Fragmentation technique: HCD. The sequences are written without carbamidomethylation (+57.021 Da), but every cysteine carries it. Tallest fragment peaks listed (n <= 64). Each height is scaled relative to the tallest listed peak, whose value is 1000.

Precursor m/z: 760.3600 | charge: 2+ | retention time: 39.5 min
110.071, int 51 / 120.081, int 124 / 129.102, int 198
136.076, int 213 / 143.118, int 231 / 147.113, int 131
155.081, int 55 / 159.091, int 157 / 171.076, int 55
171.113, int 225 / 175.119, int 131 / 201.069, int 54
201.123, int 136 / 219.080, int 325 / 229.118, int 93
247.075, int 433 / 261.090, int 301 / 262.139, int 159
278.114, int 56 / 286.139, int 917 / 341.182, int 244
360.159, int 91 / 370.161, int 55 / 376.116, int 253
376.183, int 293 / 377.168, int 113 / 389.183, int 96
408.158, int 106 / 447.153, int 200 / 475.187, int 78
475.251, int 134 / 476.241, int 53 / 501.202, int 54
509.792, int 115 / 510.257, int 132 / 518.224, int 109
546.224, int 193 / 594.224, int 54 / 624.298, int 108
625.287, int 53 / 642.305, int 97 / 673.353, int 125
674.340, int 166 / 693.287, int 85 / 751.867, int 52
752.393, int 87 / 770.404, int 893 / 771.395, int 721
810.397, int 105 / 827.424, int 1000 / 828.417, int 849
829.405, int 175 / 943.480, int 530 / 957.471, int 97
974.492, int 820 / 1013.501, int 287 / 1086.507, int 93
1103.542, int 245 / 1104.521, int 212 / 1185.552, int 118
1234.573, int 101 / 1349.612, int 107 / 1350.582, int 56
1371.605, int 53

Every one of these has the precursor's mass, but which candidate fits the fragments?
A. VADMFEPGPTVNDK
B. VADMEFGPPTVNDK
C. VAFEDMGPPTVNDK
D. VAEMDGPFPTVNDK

B, VADMEFGPPTVNDK. Matched b and y fragment ions: 12 for A, 15 for B, 10 for C and 9 for D.

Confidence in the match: 99%
Matched peaks: immonium F (120.081) | y1-H2O (129.102) | a2 (143.118) | y1 (147.113) | int GP (155.081) | b2 (171.113) | int TV (201.123) | int DM-CO (219.080) | int DM (247.075) | int ME (261.090) | y2 (262.139) | b3 (286.139) | int DME (376.116) | y3 (376.183) | int MEF (408.158) | int ADME (447.153) | y4 (475.251) | a5 (518.224) | b5 (546.224) | int PPTVND (624.298) | y6 (673.353) | b6 (693.287) | y7-H2O (752.393) | y7 (770.404) | y8-NH3 (810.397) | y8 (827.424) | y9-NH3 (957.471) | y9 (974.492) | y10-NH3 (1086.507) | y10 (1103.542) | y11 (1234.573) | y12 (1349.612)